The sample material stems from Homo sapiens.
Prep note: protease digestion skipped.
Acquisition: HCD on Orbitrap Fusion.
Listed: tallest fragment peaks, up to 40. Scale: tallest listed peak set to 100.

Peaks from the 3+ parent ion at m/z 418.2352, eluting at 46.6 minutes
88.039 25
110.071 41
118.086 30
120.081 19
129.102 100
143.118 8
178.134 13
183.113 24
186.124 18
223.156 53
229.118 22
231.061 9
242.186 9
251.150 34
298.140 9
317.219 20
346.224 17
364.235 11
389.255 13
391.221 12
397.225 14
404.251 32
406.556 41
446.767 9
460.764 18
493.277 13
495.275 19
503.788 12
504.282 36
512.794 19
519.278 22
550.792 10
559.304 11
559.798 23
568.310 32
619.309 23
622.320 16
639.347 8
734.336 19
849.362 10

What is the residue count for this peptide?
11 residues.

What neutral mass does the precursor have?
Neutral mass: 1251.684 Da; formula: (m/z − 1.00728) × 3.

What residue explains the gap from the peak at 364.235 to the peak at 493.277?
Observed difference: 129.042. Matching residue: glutamate (E). Residue mass: 129.043.

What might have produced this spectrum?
{"HILEEKGLSQV": "99%"}

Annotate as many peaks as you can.
110.07 is immonium H, 118.09 is y1, 186.12 is int KG, 223.16 is a2, 229.12 is y2-NH3, 251.15 is b2, 346.22 is b3-H2O, 364.24 is b3, 460.76 is b8^2, 493.28 is b4, 495.28 is b9-H2O^2, 504.28 is b9^2, 559.30 is b10-H2O^2, 559.80 is b10-NH3^2, 568.31 is b10^2, 622.32 is b5

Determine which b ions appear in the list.
b2, b3, b4, b5, b8, b9 and b10.

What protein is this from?
DISP complex protein LRCH3 (LRCH3, Q96II8), residues 744 to 754.

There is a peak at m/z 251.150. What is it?
At m/z 251.150 the ion is b2, which denotes the first 2 residues (HI), charge 1+.